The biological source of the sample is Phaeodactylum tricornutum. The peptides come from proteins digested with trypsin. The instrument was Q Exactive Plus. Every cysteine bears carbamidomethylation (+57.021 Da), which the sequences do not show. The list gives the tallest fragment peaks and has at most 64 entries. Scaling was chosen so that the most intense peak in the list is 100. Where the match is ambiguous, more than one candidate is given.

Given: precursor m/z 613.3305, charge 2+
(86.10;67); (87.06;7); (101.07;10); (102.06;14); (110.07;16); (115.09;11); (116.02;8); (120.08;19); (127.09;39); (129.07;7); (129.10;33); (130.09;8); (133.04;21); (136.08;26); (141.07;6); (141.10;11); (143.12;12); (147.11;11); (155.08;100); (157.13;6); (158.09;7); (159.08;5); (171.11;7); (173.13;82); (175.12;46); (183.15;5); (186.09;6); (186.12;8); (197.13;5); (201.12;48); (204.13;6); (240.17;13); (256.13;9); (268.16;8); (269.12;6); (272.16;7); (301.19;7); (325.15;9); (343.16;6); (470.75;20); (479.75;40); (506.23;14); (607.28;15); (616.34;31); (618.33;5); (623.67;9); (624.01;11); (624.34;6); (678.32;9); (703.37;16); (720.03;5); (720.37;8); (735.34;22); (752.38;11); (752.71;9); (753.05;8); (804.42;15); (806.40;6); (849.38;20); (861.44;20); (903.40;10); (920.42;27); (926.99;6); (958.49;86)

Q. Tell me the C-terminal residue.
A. Arginine, written R.

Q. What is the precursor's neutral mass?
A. 1224.646 Da, found by subtracting 1.00728 from the m/z and multiplying the difference by 2.

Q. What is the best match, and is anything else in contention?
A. GPIPGTSPTATAR (prob. 99%)

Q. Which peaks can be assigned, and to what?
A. 175.12: y1 | 616.34: y6 | 703.37: y7 | 804.42: y8 | 861.44: y9 | 958.49: y10 | 479.75: y10²⁺ | 155.08: b2 | 268.16: b3 | 158.09: y1-NH3 | 470.75: y10-H2O²⁺ | 127.09: a2 | 240.17: a3 | 141.07: internal GT-H2O | 159.08: internal GT | 256.13: internal PGT | 343.16: internal PGTS | 86.10: Imm-L/I